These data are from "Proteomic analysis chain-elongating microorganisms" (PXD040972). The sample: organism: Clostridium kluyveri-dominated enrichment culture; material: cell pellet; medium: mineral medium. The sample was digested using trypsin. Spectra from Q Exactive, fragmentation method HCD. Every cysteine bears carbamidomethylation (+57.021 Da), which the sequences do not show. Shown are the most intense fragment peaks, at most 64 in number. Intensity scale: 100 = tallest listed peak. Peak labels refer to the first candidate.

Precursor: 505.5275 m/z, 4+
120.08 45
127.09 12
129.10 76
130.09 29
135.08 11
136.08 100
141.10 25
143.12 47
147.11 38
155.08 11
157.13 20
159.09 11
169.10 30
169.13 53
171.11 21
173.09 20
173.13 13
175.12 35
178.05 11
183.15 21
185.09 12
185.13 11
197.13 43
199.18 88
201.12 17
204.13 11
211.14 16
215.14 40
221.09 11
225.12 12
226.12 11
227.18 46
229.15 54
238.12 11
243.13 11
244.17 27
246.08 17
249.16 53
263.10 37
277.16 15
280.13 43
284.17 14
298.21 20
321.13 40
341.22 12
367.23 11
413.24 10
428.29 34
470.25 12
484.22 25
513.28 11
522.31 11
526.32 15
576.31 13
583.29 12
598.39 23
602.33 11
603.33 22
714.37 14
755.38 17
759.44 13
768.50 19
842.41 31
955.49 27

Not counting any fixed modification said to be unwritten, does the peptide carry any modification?
No, none to report.

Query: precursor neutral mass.
First m/z − 1.00728, then × 4: 2018.081 Da.

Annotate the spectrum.
y1 147.11
y2 284.17
y5 513.28
y8 755.38
y9 842.41
y10 955.49
y12²⁺ 576.31
b2 227.18
b3 298.21
b5 526.32
y1-H2O 129.10
y1-NH3 130.09
a2 199.18
int. IAVE 413.24

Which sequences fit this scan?
  IIAVEPASSPVLSGGQTGAHK [near certain]

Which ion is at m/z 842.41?
mz=842.41; ion=y9; description=the last 9 residues (SGGQTGAHK), charge 1+

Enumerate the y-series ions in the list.
y1, y2, y5, y8, y9, y10 and y12.